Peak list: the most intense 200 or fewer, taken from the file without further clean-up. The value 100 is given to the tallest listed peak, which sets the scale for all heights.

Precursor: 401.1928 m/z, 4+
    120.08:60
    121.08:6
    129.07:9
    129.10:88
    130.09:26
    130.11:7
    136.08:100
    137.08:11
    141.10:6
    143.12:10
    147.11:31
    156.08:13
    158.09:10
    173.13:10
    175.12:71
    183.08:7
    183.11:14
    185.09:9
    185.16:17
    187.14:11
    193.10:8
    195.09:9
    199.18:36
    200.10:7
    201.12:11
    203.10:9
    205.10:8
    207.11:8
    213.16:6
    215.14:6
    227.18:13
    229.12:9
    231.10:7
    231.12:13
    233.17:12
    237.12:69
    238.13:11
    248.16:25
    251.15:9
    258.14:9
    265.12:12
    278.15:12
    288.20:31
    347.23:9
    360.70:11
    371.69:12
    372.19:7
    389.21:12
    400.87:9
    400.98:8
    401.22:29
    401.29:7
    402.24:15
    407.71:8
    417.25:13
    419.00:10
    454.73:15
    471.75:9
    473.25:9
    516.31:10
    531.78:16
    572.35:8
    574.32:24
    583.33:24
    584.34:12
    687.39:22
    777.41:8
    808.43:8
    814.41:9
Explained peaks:
m/z 136.08: Imm-Y
m/z 137.08: Imm-Y 13C
m/z 158.09: y1-NH3
m/z 175.12: y1
m/z 237.12: a2
m/z 238.13: a2 13C
m/z 265.12: b2
m/z 288.20: y2
m/z 360.70: y6 2+
m/z 389.21: y7 2+
m/z 454.73: y8 2+
m/z 583.33: y5
m/z 584.34: y5 13C
m/z 777.41: y7
Assignment: TYAQTEMGHGTHLR [99%]
Modifications: none | Elemental formula: C67H104N22O22S | Calculated monoisotopic mass: 1600.7416 Da | Error: +0.3 ppm | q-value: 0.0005 | Observed mass: 1600.742 Da | Peptide ends: one end was not made by the enzyme | Order not fixed by the main ion series: T1-Y2, A3-E6, G10-H12

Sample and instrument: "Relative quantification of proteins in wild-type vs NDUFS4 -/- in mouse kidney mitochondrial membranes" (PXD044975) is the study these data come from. The sample was prepared from Mus musculus. Experimental condition: material: kidney mitochondrial membranes; genotype: wild type; health: healthy; time: age 4-5 weeks. enzyme=trypsin. Mass spectrometer: Q Exactive HF. Fragmentation method: HCD.